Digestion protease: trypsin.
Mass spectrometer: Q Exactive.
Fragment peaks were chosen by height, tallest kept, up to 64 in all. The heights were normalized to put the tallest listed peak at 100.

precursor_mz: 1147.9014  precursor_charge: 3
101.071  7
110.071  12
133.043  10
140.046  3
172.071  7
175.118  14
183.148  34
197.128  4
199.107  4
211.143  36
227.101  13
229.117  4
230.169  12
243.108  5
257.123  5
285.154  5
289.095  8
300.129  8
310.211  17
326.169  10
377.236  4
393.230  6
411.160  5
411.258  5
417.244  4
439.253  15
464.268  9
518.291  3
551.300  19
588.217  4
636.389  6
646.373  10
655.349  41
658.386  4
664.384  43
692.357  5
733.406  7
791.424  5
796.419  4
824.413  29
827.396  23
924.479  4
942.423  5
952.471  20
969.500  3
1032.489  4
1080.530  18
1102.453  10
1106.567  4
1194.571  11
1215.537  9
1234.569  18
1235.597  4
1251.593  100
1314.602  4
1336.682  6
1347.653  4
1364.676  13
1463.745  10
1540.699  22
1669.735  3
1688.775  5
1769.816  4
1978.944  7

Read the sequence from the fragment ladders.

With a charge of 3+, the precursor at m/z 1147.9014 amounts to 3440.682 Da as a neutral molecule.

For the y series, read from the C-terminus and start from water plus a proton (19.018):
y1 175.118: +156.100 = R
y3 417.244: +242.126 = a gap that may be E + L/I (this step gives no order)
y4 518.291: +101.047 = T
y5 655.349: +137.058 = H
y7 827.396: +172.047 = a gap that may be D + G (this step gives no order)
y8 942.423: +115.027 = D
y9 1102.453: +160.030 = C(+57.02)
y10 1215.537: +113.084 = L/I
y11 1314.602: +99.065 = V
y13 1540.699: +226.097 = a gap that may be E + P (this step gives no order)
y14 1669.735: +129.036 = E
y? 1978.944: +309.209 = an unread stretch
From the last y ion to the whole peptide (MH+): 1462.75 = an unread stretch

Reading the b ions from the N-terminus, with a proton (1.007) as the start:
b1 393.230: +392.223 = Y with the terminal +229.16
b2 464.268: +71.038 = A
b3 551.300: +87.032 = S
b4 664.384: +113.084 = L/I
b5 824.413: +160.029 = C(+57.02)
b6 952.471: +128.058 = Q
b7 1080.530: +128.059 = Q
b8 1194.571: +114.041 = N
b9 1251.593: +57.022 = G
b10 1364.676: +113.083 = L/I
b11 1463.745: +99.069 = V

Result: (+229.16)-YASLC(+57.02)QQNGLV<309.209>E<226.097>VLC(+57.02)D<172.047>HT<242.126>R, incomplete where a mass is shown. Any L could be I.

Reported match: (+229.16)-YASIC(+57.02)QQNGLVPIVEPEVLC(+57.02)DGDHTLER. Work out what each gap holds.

- PIV: calculated 309.205, observed 309.209
- PE: calculated 226.095, observed 226.097
- GD: calculated 172.048, observed 172.047
- LE: calculated 242.127, observed 242.126
Peptide mass: 3440.691 Da (calculated).

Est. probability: 0.99
Peak annotations: 101.07 Q immonium, 110.07 H immonium, 133.04 C(cam) immonium, 172.07 internal NG, 175.12 y1, 183.15 internal PI-CO, 197.13 internal VP, 199.11 internal EP-CO, 211.14 internal PI, 227.10 internal EP, 229.12 internal VE, 230.17 intact tag, 243.11 internal QN, 257.12 internal QQ, 285.15 internal NGL, 289.10 internal C(+57.02)Q, 300.13 internal QNG, 310.21 internal LVP, 326.17 internal VEP, 393.23 b1, 411.16 internal GDHT, 417.24 y3, 439.25 internal PIVE, 464.27 b2, 518.29 y4, 551.30 b3, 636.39 a4, 646.37 b4-H2O, 655.35 y5, 664.38 b4, 796.42 a5, 824.41 b5, 827.40 y7, 924.48 a6, 942.42 y8, 952.47 b6, 1080.53 b7, 1102.45 y9, 1194.57 b8, 1215.54 y10, 1234.57 b9-NH3, 1251.59 b9, 1314.60 y11, 1336.68 a10, 1347.65 b10-NH3, 1364.68 b10, 1463.75 b11, 1540.70 y13, 1669.74 y14, 1978.94 y17